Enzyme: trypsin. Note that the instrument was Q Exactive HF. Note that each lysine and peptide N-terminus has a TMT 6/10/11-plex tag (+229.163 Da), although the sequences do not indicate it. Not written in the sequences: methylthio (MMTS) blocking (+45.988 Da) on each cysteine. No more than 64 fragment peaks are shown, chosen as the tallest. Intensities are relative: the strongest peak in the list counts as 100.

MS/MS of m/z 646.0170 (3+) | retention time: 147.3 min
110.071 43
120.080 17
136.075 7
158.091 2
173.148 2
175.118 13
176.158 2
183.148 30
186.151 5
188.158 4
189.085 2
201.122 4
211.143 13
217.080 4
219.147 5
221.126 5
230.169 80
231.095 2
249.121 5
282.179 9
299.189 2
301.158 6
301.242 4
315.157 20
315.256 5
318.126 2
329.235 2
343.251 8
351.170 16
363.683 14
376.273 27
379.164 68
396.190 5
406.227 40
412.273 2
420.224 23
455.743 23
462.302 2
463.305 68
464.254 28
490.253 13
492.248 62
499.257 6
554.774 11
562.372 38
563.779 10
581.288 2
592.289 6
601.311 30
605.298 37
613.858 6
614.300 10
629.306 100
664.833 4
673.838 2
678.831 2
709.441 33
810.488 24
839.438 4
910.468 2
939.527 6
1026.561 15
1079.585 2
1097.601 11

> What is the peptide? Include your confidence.
CLHPLASETFVSK
Estimated probability: 0.99

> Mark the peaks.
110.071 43 imm H
120.080 17 imm F
136.075 7 ?
158.091 2 ?
173.148 2 ?
175.118 13 ?
176.158 2 ?
183.148 30 int(PL-CO)
186.151 5 ?
188.158 4 ?
189.085 2 int(SE-CO)
201.122 4 ?
211.143 13 int(PL)
217.080 4 int(SE)
219.147 5 ?
221.126 5 int(TF-CO)
230.169 80 whole tag
231.095 2 int(ET)
249.121 5 int(TF)
282.179 9 int(PLA)
299.189 2 ?
301.158 6 ?
301.242 4 ?
315.157 20 b3++
315.256 5 ?
318.126 2 int(SET)
329.235 2 ?
343.251 8 ?
351.170 16 a1
363.683 14 b4++
376.273 27 y1
379.164 68 b1
396.190 5 ?
406.227 40 ?
412.273 2 ?
420.224 23 b5++
455.743 23 b6++
462.302 2 ?
463.305 68 y2
464.254 28 a2
490.253 13 b7-H2O++
492.248 62 b2
499.257 6 b7++
554.774 11 b8-H2O++
562.372 38 y3
563.779 10 b8++
581.288 2 ?
592.289 6 ?
601.311 30 a3
605.298 37 b9-H2O++
613.858 6 ?
614.300 10 b9++
629.306 100 b3
664.833 4 ?
673.838 2 ?
678.831 2 b10-H2O++
709.441 33 y4
810.488 24 y5
839.438 4 b5
910.468 2 ?
939.527 6 y6
1026.561 15 y7
1079.585 2 y8-H2O
1097.601 11 y8

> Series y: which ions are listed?
y1, y2, y3, y4, y5, y6, y7 and y8.

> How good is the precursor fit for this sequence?
From the calculated m/z, 646.0194, an error of -3.7 ppm follows.

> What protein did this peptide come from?
Four and a half LIM domains protein 1 (Fhl1, P97447, Mus musculus), residues 71 to 83; it is shared, with other genes numbering 1.